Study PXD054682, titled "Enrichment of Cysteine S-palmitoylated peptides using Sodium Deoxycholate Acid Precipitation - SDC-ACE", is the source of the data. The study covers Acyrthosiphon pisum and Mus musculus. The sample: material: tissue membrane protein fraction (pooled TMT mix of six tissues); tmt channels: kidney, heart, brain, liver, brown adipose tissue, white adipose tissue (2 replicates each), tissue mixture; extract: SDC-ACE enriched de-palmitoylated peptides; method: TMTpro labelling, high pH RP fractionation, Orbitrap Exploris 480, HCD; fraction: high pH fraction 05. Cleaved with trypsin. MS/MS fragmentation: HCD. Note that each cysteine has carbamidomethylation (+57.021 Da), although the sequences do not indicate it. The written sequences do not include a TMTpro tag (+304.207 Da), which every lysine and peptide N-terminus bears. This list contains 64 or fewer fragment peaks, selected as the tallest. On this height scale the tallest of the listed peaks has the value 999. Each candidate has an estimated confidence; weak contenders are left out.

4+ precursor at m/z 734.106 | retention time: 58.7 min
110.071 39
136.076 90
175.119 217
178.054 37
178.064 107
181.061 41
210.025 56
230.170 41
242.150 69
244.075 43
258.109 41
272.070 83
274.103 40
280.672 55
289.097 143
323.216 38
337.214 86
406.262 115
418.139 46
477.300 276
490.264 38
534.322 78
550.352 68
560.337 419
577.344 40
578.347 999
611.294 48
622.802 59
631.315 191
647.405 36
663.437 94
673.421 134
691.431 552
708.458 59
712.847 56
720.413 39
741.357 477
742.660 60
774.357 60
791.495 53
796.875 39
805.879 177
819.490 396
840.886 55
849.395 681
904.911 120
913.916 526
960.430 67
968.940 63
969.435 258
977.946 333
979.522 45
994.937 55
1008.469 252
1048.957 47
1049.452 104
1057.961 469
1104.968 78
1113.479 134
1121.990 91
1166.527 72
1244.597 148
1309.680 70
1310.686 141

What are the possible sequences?
TATLQCQESEGYPRPHYSWYR [99%]

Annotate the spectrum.
immonium H = 110.071; immonium Y = 136.076; y(1) = 175.119; internal-LQ = 242.150; internal-QE = 258.109; internal-SEG = 274.103; internal-QC = 289.097; b(1) = 406.262; internal-CQE = 418.139; b(2) = 477.300; a(3) = 550.352; b(3)-H2O = 560.337; b(3) = 578.347; y(4) = 611.294; y(9)-NH3^2 = 622.802; y(9)^2 = 631.315; a(4) = 663.437; b(4)-H2O = 673.421; b(4) = 691.431; y(10)^2 = 712.847; y(11)^2 = 741.357; y(5) = 774.357; a(5) = 791.495; y(12)-H2O^2 = 796.875; y(12)^2 = 805.879; b(5) = 819.490; y(13)-NH3^2 = 840.886; y(13)^2 = 849.395; y(14)-H2O^2 = 904.911; y(14)^2 = 913.916; y(15)-H2O^2 = 968.940; y(15)-NH3^2 = 969.435; y(15)^2 = 977.946; b(6) = 979.522; y(7) = 1008.469; y(16)-H2O^2 = 1048.957; y(16)-NH3^2 = 1049.452; y(16)^2 = 1057.961; y(17)-NH3^2 = 1113.479; y(17)^2 = 1121.990; y(9)-NH3 = 1244.597

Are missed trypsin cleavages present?
Missed sites: 0.

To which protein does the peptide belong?
Junctional adhesion molecule C (Jam3, Q9D8B7, Mus musculus), residues 155 to 175.

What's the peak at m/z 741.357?
The signal at m/z 741.357 is annotated y(11)^2: the last 11 residues (GYPRPHYSWYR), charge 2+.

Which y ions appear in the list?
y1, y4, y5, y7, y9, y10, y11, y12, y13, y14, y15, y16 and y17.